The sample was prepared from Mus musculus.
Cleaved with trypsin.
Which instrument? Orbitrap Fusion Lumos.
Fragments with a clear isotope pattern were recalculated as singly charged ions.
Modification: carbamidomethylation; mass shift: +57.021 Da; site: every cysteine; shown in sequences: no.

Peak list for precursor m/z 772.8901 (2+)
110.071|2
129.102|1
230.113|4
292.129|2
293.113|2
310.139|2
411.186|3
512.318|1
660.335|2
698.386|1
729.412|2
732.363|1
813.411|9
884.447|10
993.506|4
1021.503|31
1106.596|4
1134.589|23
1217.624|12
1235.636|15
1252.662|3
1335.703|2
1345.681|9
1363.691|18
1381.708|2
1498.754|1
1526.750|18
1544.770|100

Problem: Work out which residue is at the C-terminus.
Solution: Tyrosine [Y].

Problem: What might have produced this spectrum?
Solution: {"RLLEGEDAHLTQY": "very high"}

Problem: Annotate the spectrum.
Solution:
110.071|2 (Imm-H)
129.102|1 (none)
230.113|4 (int(TQ))
292.129|2 (y2-H2O)
293.113|2 (y2-NH3)
310.139|2 (y2)
411.186|3 (y3)
512.318|1 (b4)
660.335|2 (none)
698.386|1 (b6)
729.412|2 (none)
732.363|1 (y6)
813.411|9 (b7)
884.447|10 (b8)
993.506|4 (a9)
1021.503|31 (b9)
1106.596|4 (a10)
1134.589|23 (b10)
1217.624|12 (b11-H2O)
1235.636|15 (b11)
1252.662|3 (none)
1335.703|2 (a12)
1345.681|9 (b12-H2O)
1363.691|18 (b12)
1381.708|2 (none)
1498.754|1 (none)
1526.750|18 (none)
1544.770|100 (precursor)

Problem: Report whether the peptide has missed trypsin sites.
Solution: Yes: after R1 (1 in all).

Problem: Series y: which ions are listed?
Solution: y2, y3 and y6.

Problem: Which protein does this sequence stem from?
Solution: Keratin, type I cytoskeletal 17 (Krt17, Q9QWL7), residues 386 to 398; number of other genes with the same peptide: 1.

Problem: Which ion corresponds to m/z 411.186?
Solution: m/z 411.186: y3, the last 3 residues (TQY), charge 1+.